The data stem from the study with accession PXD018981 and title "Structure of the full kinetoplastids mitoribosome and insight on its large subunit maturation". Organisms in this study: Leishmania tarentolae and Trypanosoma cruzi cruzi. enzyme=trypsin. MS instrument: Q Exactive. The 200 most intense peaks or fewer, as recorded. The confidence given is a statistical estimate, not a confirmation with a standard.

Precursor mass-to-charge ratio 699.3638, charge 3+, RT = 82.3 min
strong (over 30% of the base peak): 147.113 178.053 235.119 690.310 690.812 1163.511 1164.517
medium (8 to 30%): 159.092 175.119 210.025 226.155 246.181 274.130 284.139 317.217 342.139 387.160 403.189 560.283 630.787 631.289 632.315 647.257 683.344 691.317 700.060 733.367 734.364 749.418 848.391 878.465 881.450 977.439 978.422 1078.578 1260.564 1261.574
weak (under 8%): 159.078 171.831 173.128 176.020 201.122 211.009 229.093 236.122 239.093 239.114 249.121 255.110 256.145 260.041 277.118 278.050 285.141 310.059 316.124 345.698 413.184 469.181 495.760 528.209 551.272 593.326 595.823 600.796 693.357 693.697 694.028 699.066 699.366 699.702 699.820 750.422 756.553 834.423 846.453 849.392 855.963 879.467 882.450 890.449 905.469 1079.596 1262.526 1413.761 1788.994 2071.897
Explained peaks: 147.113 = y1 | 878.465 = y8 | 749.418 = y7 | 1078.578 = y10 | 881.450 = b9 | 387.160 = b4 | 317.217 = y3 | 246.181 = y2 | 560.283 = b11 2+ | 683.344 = b7 | 699.366 = precursor 3+ | 879.467 = y8 M+1 | 750.422 = y7 M+1 | 882.450 = b9 M+1 | 890.449 = b17 2+ | 693.357 = precursor-H2O 3+ | 1413.761 = y13 | 593.326 = y5 | 255.110 = b3-H2O | 699.702 = precursor 3+ M+1 | 694.028 = precursor-H2O 3+ M+2 | 159.078 = b2 | 693.697 = precursor-H2O 3+ M+1 | 551.272 = b11-H2O 2+ | 846.453 = y16-H2O 2+ | 316.124 = SNN internal
Best hit: ASNNPKAPTHTVEGVFEAVK [high]
Modifications: none | Molecular formula: C92H146N26O30 | Theoretical neutral mass: 2095.0698 Da | Share of listed intensity explained: 23% | Bonds covered: 12 of 19 | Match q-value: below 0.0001 | Source protein: Uncharacterized protein (LtaPh_3618400, A0A640KW77) | Position in protein: 258-277 | Measured neutral mass: 2095.070 Da | Order taken from the database: A1-S2, P5-A7, P8-T9, G14-V15, F16-E17
Another precursor seems to contribute: HPWEDTPSSWR [z=2] - 175.119 = y1 | 235.119 = b2 | 632.315 = y5 | 733.367 = y6 | 848.391 = y7 | 977.439 = y8 | 1163.511 = y9 | 1260.564 = y10